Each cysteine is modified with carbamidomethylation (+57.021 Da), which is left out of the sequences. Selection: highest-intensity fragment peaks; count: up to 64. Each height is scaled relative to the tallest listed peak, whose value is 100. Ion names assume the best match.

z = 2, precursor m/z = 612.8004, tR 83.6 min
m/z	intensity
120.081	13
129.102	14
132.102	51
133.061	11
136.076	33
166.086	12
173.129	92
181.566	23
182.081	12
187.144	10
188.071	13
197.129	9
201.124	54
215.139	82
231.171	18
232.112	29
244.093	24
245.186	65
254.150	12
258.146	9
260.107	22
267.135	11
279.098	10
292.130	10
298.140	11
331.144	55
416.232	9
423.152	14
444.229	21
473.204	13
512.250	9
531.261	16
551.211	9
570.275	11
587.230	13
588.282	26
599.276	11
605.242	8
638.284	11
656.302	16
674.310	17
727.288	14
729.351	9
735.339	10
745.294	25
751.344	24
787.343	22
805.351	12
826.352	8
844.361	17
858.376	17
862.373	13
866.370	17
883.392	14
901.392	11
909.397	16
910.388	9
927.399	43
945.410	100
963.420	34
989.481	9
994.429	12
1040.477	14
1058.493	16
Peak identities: y1 132.102, imm(Y) 136.076, y2 231.171, a2 232.112, int. LSG 258.146, b2 260.107, b3 331.144, a4 416.232, int. SGYD 423.152, b4 444.229, b5 531.261, b6-H2O 570.275, b6 588.282, b7 751.344, b8 866.370, b9 994.429
Sequences that fit:
  CVALSGYDQVL: 0.99
Calculated monoisotopic mass: 1223.5856 Da
Precursor error: +0.5 ppm
Share of listed intensity explained: 27%
Stretches of unproven order: C1-V2

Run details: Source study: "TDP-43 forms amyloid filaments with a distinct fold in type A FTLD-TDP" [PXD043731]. The sample originates from Homo sapiens. Digestion enzyme: chymotrypsin. Instrument and fragmentation method: Orbitrap Eclipse, HCD.